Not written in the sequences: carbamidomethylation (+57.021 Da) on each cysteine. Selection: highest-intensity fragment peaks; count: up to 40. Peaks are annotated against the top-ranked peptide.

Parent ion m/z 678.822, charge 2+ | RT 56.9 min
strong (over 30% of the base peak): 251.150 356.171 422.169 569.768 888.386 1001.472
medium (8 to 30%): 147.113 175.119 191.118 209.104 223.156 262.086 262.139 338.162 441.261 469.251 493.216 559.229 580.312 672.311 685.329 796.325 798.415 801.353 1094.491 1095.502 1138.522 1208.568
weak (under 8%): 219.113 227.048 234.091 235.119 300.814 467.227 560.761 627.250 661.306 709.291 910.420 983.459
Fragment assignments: 147.113: y1+, 191.118: a2+, 209.104: internal-AH, 219.113: b2+, 223.156: internal-HL-CO, 251.150: internal-HL, 262.139: y2+, 338.162: b3-H2O+, 356.171: b3+, 422.169: y3+, 441.261: a4+, 467.227: internal-HLSE, 469.251: b4+, 559.229: y4+, 560.761: y9-H2O++, 569.768: y9++, 672.311: y5+, 685.329: b6+, 798.415: b7+, 801.353: y6+, 888.386: y7+, 983.459: y8-H2O+, 1001.472: y8+, 1095.502: b9+, 1138.522: y9+
Top candidate: FAHLSELHCDK (prob. 0.99)
Formula: C59H89N17O18S | Theoretical neutral mass: 1355.6292 Da | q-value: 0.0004 | Measured neutral mass: 1355.629 Da | Termini: one end was not made by the enzyme | Residues the ladder does not order: F1-A2

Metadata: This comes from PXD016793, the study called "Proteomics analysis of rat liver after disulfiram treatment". organism=Rattus norvegicus. Recorded for this sample: strain: Sprague-Dawley; material: liver; treatment: none (standard diet alone); dose: 0 mg/kg body weight; medium: standard diet; time: 12 weeks. Digestion protease: trypsin. MS instrument: Q Exactive | fragmentation: HCD.